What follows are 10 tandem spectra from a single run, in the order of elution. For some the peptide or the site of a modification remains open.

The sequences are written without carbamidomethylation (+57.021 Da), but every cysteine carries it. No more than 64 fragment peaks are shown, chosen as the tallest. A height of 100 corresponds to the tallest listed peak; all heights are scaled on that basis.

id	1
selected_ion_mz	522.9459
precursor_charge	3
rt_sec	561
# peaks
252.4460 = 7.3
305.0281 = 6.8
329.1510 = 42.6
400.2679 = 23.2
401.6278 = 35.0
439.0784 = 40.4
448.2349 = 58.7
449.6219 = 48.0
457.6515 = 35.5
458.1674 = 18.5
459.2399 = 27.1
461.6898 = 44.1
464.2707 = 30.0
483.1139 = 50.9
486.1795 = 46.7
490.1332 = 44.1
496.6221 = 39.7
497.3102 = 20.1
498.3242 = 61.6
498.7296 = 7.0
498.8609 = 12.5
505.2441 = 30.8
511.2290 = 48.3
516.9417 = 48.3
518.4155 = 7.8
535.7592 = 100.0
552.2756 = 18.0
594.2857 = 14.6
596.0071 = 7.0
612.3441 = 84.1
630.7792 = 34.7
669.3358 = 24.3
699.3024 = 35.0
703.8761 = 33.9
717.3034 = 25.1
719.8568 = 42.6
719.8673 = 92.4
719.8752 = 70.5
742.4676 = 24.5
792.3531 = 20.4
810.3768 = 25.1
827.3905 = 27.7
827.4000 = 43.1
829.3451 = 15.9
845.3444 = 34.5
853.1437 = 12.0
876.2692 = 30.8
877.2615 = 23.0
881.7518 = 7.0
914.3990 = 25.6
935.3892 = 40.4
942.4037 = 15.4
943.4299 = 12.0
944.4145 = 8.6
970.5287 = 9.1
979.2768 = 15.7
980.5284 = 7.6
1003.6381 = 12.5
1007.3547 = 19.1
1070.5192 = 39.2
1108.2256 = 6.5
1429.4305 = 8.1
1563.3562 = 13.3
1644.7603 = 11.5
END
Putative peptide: KPQENTEKDPPKR
Confidence in the match: near certain
Formula: C66H111N21O23; Error: -0.2 ppm; Matched intensity: 24%; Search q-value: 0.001; Protein match: SHSP domain-containing protein (NEF87_001540, A0ABY6HP02)
Identified fragments: {"y3": 400.2679, "y4": 497.3102, "y5": 612.3441, "y8": 970.5287, "y12++": 719.8673, "b7": 827.3905, "b9": 1070.5192, "b9++": 535.7592, "b7-NH3": 810.3768, "prec-H2O+++": 516.9417}

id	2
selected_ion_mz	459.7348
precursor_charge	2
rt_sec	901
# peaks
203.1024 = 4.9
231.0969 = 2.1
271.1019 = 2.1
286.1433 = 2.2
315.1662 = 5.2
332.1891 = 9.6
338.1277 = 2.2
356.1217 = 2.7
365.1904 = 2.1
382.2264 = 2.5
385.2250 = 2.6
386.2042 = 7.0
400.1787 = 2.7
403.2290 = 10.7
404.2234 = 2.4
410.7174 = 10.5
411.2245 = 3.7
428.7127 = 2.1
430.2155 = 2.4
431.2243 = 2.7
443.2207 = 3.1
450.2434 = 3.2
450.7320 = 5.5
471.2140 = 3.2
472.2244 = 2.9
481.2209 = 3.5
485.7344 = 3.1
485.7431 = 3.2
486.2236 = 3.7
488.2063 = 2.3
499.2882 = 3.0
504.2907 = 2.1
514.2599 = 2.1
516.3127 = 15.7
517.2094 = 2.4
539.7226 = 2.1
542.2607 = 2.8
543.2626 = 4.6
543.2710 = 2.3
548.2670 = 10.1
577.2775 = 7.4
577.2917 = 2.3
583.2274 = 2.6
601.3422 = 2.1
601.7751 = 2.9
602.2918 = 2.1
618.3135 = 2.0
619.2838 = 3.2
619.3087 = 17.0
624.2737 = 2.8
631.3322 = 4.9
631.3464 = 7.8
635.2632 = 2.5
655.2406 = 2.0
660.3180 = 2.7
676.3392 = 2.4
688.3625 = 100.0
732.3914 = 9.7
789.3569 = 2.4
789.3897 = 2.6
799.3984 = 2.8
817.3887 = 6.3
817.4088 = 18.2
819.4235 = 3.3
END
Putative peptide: TEGDLANAK
Confidence in the match: near certain
Formula: C37H63N11O16; Error: +10.5 ppm; Matched intensity: 50%; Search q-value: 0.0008; Protein match: NADH:ubiquinone oxidoreductase-like 20kDa subunit domain-containing protein (NEF87_001642, A0ABY6HR48)
Identified fragments: {"y3": 332.1891, "y4": 403.2290, "y5": 516.3127, "y6": 631.3464, "y7": 688.3625, "y8": 817.4088, "b2": 231.0969, "y3-NH3": 315.1662, "y4-NH3": 386.2042, "y5-NH3": 499.2882, "y8-H2O": 799.3984, "a2": 203.1024}

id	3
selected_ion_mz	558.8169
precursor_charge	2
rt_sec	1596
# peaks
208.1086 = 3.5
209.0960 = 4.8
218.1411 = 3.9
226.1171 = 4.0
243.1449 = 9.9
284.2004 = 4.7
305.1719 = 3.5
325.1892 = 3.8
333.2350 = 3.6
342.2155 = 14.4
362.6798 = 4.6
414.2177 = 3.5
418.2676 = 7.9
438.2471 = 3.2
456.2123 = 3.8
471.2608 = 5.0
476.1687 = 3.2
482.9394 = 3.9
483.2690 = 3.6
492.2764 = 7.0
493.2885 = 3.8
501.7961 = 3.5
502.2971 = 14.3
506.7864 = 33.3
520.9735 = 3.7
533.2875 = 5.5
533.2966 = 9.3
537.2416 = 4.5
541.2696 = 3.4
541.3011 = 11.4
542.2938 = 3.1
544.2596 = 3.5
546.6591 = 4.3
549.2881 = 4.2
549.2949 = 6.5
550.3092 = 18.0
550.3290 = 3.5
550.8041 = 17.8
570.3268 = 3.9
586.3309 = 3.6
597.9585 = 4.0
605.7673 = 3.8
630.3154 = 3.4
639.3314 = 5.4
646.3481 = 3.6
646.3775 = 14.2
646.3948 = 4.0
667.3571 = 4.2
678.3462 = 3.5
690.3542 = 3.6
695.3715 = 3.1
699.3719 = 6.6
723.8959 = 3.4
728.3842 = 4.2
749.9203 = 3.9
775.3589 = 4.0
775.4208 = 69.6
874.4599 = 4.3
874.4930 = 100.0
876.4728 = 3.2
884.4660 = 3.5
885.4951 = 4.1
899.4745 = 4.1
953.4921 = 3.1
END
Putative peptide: NKVEIDSLAK
Confidence in the match: near certain
Formula: C48H85N13O17; Error: +0.5 ppm; Matched intensity: 52%; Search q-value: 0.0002; Protein match: Glutamyl-tRNA(Gln) amidotransferase subunit E (gatE, A0ABY6HRA0)
Identified fragments: {"y4": 418.2676, "y5": 533.2966, "y6": 646.3775, "y7": 775.4208, "y8": 874.4930, "y9++": 501.7961, "b2": 243.1449, "b3": 342.2155, "b4": 471.2608, "b6": 699.3719, "b8": 899.4745, "y9-NH3++": 493.2885, "b2-NH3": 226.1171, "b3-NH3": 325.1892, "b9-NH3": 953.4921, "prec-NH3++": 550.3092}

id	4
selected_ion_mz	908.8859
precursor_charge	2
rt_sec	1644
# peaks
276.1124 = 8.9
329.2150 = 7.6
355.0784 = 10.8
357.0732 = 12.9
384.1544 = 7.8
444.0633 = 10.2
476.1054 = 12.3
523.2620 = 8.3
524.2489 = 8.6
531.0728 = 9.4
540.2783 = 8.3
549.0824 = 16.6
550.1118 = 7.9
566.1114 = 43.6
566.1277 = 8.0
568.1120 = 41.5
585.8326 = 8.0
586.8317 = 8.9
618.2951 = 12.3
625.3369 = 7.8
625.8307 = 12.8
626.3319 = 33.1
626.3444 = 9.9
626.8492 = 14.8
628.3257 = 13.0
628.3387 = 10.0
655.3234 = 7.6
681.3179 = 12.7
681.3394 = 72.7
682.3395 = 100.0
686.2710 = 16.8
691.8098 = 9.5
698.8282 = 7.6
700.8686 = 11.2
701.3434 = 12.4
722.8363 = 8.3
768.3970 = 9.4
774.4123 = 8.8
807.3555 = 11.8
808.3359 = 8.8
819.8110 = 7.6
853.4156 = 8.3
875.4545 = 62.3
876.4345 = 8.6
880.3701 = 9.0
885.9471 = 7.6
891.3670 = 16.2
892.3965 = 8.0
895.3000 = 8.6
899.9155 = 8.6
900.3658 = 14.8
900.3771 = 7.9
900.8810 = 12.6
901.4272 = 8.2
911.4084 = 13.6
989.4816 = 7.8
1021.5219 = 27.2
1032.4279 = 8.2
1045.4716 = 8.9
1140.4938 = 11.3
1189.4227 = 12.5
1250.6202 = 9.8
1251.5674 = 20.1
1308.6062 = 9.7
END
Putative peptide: GHGMSSEVCEDPENIR
Confidence in the match: toss-up
Identified fragments: {"y5": 628.3387, "y8": 1032.4279, "y15++": 880.3701, "b11": 1189.4227, "b8-H2O++": 384.1544, "prec-NH3++": 900.3658}

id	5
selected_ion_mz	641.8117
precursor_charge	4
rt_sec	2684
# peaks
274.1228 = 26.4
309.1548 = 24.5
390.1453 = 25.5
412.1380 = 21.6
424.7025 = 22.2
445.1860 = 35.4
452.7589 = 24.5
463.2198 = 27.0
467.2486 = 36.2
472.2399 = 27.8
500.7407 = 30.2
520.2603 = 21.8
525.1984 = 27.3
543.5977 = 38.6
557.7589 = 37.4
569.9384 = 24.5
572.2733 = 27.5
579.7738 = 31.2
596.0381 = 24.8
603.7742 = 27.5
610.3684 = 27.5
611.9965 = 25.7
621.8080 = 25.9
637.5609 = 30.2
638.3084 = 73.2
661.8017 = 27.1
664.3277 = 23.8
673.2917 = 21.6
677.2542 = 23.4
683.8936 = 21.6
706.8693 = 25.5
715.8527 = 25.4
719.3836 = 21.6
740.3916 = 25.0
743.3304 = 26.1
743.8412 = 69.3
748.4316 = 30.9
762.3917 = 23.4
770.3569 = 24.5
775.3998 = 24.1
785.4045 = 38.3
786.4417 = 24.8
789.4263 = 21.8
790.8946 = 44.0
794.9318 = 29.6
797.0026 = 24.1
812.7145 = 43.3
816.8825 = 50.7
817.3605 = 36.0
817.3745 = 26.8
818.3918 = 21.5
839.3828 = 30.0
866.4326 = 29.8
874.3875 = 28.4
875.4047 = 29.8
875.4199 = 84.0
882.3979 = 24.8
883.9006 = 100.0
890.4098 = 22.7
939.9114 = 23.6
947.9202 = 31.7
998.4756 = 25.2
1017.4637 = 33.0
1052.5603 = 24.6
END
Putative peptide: KLANKDDFFYFYHSAGELNER
Confidence in the match: very likely
Formula: C118H166N30O35; Error: +1.8 ppm; Matched intensity: 24%; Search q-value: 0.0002; Protein match: Phosphoenolpyruvate carboxykinase [GTP] (pckG, A0ABY6HWC6)
Identified fragments: {"y8": 875.4199, "y11++": 661.8017, "y12++": 743.3304, "y13++": 816.8825, "y14++": 890.4098, "y15++": 947.9202, "y20+++": 812.7145, "b7": 785.4045, "b10++": 621.8080, "b17++": 1017.4637, "y10-NH3++": 579.7738, "prec-NH3++++": 637.5609, "DDFF internal": 525.1984}

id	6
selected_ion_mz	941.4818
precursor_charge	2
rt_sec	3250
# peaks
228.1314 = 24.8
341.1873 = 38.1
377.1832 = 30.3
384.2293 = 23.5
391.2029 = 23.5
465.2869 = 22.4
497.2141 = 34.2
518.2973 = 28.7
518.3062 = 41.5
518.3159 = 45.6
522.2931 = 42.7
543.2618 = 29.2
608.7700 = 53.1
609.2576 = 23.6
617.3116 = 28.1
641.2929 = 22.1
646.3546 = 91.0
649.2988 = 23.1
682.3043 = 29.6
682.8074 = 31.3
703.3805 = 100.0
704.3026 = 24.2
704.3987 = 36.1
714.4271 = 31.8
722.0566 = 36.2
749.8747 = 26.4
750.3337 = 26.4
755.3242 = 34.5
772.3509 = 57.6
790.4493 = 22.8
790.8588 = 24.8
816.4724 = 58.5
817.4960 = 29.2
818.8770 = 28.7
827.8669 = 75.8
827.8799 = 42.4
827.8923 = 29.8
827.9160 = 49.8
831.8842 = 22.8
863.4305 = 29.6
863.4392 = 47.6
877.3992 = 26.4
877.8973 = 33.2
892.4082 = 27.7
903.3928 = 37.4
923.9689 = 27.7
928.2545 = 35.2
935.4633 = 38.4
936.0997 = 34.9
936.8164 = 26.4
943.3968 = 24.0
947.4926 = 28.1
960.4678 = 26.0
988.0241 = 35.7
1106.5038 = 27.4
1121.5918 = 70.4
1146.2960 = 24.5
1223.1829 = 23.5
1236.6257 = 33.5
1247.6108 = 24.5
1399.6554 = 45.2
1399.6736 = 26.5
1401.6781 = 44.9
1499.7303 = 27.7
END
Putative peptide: GVAVGVYDSSMIANPVFR
Confidence in the match: near certain
Formula: C84H132N22O25S; Error: +1.9 ppm; Matched intensity: 29%; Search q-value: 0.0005; Protein match: Tetrahedral aminopeptidase (NEF87_002436, A0ABY6HRL5)
Identified fragments: {"y4": 518.3062, "y6": 703.3805, "y7": 816.4724, "y10": 1121.5918, "y11": 1236.6257, "y12": 1399.6736, "y13++": 749.8747, "y15++": 827.9160, "y16++": 863.4392, "b3": 228.1314, "b5": 384.2293, "b7": 646.3546, "b10": 935.4633, "b6-H2O": 465.2869}

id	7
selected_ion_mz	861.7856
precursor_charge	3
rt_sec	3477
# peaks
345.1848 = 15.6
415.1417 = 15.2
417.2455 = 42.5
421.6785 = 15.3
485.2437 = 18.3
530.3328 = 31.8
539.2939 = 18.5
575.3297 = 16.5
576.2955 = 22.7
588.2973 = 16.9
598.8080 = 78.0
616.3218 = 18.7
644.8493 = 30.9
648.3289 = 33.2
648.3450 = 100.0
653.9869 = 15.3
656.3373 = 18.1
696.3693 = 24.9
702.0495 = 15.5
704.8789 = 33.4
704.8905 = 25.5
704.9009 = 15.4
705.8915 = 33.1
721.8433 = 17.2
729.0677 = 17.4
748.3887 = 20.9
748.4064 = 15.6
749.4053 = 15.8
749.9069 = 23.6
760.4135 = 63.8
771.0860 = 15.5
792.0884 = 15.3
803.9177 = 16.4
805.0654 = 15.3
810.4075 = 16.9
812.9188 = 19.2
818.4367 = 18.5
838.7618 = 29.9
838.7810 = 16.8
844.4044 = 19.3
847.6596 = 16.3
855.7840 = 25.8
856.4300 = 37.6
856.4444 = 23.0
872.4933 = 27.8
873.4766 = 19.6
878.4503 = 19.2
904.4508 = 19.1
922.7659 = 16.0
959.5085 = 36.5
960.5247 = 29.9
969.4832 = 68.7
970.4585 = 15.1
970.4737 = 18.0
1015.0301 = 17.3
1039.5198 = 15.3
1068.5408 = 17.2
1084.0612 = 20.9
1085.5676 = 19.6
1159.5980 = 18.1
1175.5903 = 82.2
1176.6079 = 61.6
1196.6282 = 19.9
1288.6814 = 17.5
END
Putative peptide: TFEIHGQGVVQVLSESNEVLLER
Confidence in the match: very likely
Formula: C113H183N31O38; Error: +0.4 ppm; Matched intensity: 51%; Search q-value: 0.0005; Protein match: Isocitrate dehydrogenase (NADP(+)) (NEF87_000071, A0ABY6HMJ4)
Identified fragments: {"y3": 417.2455, "y4": 530.3328, "y7": 872.4933, "y8": 959.5085, "y10": 1175.5903, "y10++": 588.2973, "y11": 1288.6814, "y11++": 644.8493, "b9": 969.4832, "b9++": 485.2437, "b10": 1068.5408, "b11": 1196.6282, "b11++": 598.8080, "b12++": 648.3450, "b13++": 704.8789, "b14++": 748.4064, "b15++": 812.9188, "b16++": 856.4300, "b20++": 1084.0612, "y13-H2O++": 749.4053, "y21-NH3++": 1159.5980, "b13-NH3++": 696.3693, "b15-H2O++": 803.9177, "b17-H2O++": 904.4508, "prec-H2O+++": 855.7840, "y13-H2O++ M+1": 749.9069}

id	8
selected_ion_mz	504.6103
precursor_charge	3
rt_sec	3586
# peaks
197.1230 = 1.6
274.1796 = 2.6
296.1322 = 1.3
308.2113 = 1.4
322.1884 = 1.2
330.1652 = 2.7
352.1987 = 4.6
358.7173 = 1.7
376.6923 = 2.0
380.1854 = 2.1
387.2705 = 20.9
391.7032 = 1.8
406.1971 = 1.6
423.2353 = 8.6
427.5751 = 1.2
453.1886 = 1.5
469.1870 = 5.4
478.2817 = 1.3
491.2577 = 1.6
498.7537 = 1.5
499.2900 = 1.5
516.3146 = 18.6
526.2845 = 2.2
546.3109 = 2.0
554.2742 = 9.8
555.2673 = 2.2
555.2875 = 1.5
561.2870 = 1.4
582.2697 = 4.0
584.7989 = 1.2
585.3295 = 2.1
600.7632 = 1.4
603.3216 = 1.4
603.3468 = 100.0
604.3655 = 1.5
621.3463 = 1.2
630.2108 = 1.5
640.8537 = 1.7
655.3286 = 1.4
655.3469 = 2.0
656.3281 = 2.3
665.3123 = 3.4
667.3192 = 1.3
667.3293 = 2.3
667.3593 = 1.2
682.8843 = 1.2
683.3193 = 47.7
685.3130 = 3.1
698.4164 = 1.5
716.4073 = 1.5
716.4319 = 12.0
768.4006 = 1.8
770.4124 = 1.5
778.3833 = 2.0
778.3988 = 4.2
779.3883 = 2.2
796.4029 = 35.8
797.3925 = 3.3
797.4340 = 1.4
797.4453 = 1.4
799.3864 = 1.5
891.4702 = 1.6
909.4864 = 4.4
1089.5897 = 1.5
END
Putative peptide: TIHAMELISELVR
Confidence in the match: near certain
Formula: C66H114N18O20S; Error: -5.7 ppm; Matched intensity: 80%; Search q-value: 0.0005; Protein match: Dihydromethanophenazine:CoB--CoM heterodisulfide reductase subunit D (NEF87_004857, A0ABY6HYH4)
Identified fragments: {"y3": 387.2705, "y4": 516.3146, "y5": 603.3468, "y6": 716.4319, "y6++": 358.7173, "y9": 1089.5897, "b3": 352.1987, "b4": 423.2353, "b5": 554.2742, "b6": 683.3193, "b7": 796.4029, "b8": 909.4864, "y4-NH3": 499.2900, "y5-H2O": 585.3295, "y6-H2O": 698.4164, "b6-H2O": 665.3123, "b7-H2O": 778.3988, "b8-H2O": 891.4702, "a5": 526.2845, "IHA internal": 322.1884, "ISE internal": 330.1652, "HAME internal": 469.1870}

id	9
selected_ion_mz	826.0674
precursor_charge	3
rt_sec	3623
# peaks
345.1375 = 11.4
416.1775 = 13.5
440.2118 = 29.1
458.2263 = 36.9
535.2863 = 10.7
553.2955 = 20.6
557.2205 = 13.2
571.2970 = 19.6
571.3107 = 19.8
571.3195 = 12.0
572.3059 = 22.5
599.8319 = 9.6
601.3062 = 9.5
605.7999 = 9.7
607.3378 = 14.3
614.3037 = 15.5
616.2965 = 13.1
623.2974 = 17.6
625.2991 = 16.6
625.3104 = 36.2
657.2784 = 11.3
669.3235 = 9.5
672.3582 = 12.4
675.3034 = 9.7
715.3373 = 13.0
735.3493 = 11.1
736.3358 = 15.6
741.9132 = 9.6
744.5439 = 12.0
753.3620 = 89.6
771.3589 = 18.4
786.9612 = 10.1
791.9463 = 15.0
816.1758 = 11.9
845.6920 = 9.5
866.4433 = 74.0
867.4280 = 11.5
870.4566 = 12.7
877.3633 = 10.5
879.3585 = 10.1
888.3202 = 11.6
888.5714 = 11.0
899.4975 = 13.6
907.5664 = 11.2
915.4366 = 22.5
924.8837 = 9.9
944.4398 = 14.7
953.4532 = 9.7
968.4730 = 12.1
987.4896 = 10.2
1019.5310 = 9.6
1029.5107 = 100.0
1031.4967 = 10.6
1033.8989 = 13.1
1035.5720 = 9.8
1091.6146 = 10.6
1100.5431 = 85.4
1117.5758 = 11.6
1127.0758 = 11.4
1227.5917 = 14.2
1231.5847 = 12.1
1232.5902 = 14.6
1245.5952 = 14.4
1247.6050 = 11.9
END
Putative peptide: IDQTLTQDATGTMAYLQFEAMK
Confidence in the match: very likely
Formula: C107H170N26O37S2; Error: +5.7 ppm; Matched intensity: 55%; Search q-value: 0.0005; Protein match: 3-isopropylmalate dehydratase large subunit (NEF87_000074, A0ABY6HMI2)
Identified fragments: {"y5": 625.2991, "y6": 753.3620, "y7": 866.4433, "y8": 1029.5107, "y9": 1100.5431, "y10": 1231.5847, "y10++": 616.2965, "y17++": 953.4532, "b4": 458.2263, "b5": 571.3107, "b6": 672.3582, "b8": 915.4366, "b12": 1245.5952, "y6-H2O": 735.3493, "y6-NH3": 736.3358, "y17-H2O++": 944.4398, "b4-H2O": 440.2118, "b5-H2O": 553.2955, "b9-H2O": 968.4730, "b12-H2O": 1227.5917, "TQDA internal": 416.1775, "y10 M+1": 1232.5902}

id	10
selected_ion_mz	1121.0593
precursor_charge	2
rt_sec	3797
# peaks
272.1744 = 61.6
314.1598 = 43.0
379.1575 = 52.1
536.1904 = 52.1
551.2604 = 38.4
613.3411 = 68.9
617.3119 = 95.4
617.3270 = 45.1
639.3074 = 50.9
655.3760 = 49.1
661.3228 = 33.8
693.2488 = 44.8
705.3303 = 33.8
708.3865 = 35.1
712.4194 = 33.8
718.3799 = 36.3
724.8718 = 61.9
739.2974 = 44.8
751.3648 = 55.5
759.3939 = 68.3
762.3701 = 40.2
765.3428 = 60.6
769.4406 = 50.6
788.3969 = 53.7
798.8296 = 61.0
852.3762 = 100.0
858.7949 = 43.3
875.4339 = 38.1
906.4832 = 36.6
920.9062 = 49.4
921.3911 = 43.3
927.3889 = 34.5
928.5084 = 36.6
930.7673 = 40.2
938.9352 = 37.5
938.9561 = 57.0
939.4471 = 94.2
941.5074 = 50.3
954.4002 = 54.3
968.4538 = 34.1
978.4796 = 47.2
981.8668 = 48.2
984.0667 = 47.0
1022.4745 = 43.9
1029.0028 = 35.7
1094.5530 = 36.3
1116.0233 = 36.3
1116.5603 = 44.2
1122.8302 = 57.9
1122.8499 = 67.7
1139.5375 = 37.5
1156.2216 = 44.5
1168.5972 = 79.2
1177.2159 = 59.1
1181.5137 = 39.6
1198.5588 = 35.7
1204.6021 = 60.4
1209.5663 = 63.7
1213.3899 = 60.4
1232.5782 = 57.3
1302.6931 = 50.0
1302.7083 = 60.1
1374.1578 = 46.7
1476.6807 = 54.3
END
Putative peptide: IAFEDFESPSLFVTSEGIPR
Confidence in the match: very likely
Formula: C103H153N23O33; Error: +1.8 ppm; Matched intensity: 12%; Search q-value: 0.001; Protein match: Glycoside hydrolase family 38 central domain-containing protein (NEF87_001227, A0ABY6HN65)
Identified fragments: {"y2": 272.1744, "y7": 759.3939, "y12": 1302.7083, "y18++": 1029.0028, "b7": 852.3762, "b6-H2O": 705.3303, "b8-H2O": 921.3911}

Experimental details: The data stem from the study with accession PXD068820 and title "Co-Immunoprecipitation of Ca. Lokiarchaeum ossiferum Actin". This one is from Candidatus Lokiarchaeum ossiferum. Experimental condition: material: formaldehyde-crosslinked cell lysate; treatment: IgG beads (control); extract: immunoprecipitation, on-bead digest. Protease for the digest: trypsin. Instrument = timsTOF HT.